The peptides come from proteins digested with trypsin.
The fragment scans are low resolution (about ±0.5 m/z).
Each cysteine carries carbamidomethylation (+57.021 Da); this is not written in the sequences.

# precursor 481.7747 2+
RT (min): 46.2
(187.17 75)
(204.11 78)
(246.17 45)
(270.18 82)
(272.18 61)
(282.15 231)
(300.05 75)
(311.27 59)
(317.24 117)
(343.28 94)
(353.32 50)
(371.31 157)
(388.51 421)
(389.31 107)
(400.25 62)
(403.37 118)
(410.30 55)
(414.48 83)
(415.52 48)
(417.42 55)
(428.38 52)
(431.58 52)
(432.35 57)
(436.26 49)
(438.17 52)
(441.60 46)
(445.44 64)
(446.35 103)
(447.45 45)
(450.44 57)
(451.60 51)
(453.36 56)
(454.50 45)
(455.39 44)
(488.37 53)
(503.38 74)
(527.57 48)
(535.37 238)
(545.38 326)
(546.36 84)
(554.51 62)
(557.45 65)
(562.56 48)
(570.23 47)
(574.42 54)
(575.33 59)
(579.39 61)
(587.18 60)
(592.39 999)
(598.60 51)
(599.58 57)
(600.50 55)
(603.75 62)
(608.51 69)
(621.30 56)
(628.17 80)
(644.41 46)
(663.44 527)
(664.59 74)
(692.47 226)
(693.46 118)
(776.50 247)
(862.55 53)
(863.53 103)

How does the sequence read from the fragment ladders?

With m/z 481.7747 and charge 2+, the precursor has a neutral mass of 961.535 Da.

y ions read from the C-terminal end; the starting point is water plus a proton (19.018):
y2 246.17: +227.15 = a mass that would fit A + R, or K/Q + V, or L/I + N
y3 317.24: +71.07 = A
y5 535.37: +218.13 = a mass that would fit A + F, or A + M(+15.99), or M + S
y6 592.39: +57.02 = G
y7 663.44: +71.05 = A
y8 776.50: +113.06 = L/I
y9 863.53: +87.03 = S
Step from the final y ion to the whole peptide (MH+): 99.01 = V

Reading from the N-terminal end, the b series starts at a proton (1.007):
b(n) 187.17: +186.16 = a mass that would fit W, or A + D, or E + G, or S + V
b(n) 371.31: +184.14 = a mass that would fit A + L/I, or P + S
b(n) 428.38: +57.07 = G

That gives VSLAG[218.13]A[227.15]; these steps do not settle the rest. I and L are not distinguished.

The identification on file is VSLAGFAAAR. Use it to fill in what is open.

218.13: FA, 218.106 by calculation
227.15: AR, 227.138 by calculation
Whole peptide: calculated 961.535 Da, measured 961.535.

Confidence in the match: confident, 99%
Ions assigned: 246.17 -> y2 | 317.24 -> y3 | 535.37 -> y5 | 592.39 -> y6 | 663.44 -> y7 | 776.50 -> y8 | 863.53 -> y9 | 187.17 -> b2 | 371.31 -> b4 | 428.38 -> b5 | 574.42 -> y6-18 | 282.15 -> b3-18 | 353.32 -> b4-18 | 410.30 -> b5-18 | 557.45 -> b6-18 | 272.18 -> a3 | 343.28 -> a4 | 388.51 -> y8^2+ or y4 | 664.59 -> y7 isotope